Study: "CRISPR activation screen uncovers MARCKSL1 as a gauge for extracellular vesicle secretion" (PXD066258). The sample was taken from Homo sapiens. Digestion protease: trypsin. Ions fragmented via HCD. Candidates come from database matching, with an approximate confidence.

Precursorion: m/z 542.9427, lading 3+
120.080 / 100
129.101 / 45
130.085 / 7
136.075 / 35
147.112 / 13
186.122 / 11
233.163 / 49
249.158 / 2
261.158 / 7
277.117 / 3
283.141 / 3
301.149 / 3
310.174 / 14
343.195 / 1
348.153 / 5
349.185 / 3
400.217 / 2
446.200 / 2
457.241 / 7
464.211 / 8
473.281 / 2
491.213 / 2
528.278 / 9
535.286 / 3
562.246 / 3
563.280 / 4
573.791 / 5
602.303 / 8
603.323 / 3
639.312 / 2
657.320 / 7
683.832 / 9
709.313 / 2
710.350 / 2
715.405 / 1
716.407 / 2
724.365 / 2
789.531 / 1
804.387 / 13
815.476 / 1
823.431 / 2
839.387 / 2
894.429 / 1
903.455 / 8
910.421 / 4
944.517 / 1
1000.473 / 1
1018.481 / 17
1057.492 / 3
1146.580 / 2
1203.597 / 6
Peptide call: FIYGKDVFEAFYK (99%)
Formula: C82H111N15O20
Bonds covered: 11 of 12
Protein: Cullin-4B (CUL4B, Q13620)
Location: 596-608
Organism: Homo sapiens
Observed mass: 1625.806 Da
Peak identities:
120.080  imm F
129.101  y1-H2O
130.085  y1-NH3
136.075  imm Y
147.112  y1
186.122  internal-GK
233.163  a2
261.158  b2
277.117  internal-FE
301.149  internal-GKD
310.174  y2
343.195  internal-KDV
348.153  internal-FEA
349.185  internal-YGK
400.217  internal-GKDV
457.241  y3
464.211  internal-YGKD
491.213  internal-DVFE
528.278  y4
573.791  y9^2
602.303  y10^2
639.312  y5-H2O
657.320  y5
683.832  y11^2
724.365  b6
804.387  y6
823.431  b7
903.455  y7
1000.473  y8-H2O
1018.481  y8
1146.580  y9
1203.597  y10